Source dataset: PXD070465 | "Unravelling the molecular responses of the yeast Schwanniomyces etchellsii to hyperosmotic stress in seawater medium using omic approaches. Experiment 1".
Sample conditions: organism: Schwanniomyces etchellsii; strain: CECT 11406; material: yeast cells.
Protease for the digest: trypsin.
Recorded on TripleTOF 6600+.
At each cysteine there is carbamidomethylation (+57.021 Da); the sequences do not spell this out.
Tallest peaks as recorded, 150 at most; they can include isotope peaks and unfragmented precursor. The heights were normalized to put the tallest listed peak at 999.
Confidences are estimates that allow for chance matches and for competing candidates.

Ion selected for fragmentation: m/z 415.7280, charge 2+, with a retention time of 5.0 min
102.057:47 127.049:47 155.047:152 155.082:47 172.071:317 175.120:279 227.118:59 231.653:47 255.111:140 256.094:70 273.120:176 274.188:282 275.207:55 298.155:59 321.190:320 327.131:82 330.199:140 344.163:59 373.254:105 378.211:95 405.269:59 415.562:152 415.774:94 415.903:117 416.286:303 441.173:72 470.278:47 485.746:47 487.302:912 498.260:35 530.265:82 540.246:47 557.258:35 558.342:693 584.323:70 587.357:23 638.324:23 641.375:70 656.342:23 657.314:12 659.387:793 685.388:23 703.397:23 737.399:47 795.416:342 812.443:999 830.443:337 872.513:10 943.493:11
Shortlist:
#1 GNTANVVR - 99%
Mods: none
Calculated monoisotopic mass: 829.4406 Da
Precursor error: +1.0 ppm
Bond coverage: 6 of 7
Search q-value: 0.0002
Precursor neutral mass: 829.441 Da
Residues whose order the peaks leave open: G1-N2
Peak annotations:
- 487.302: y4
- 659.387: y6
- 558.342: y5
- 321.190: y6-H2O^2
- 172.071: b2
- 274.188: y2
- 175.120: y1
- 273.120: b3
- 155.047: b2-NH3
- 255.111: b3-H2O
- 330.199: y6^2
- 373.254: y3
- 378.211: y7-H2O^2
- 327.131: b4-NH3
- 441.173: b5-NH3
- 256.094: b3-NH3
- 641.375: y6-H2O
- 344.163: b4
- 470.278: y4-NH3
- 540.246: b6-NH3
- 557.258: b6
- 638.324: b7-H2O
- 656.342: b7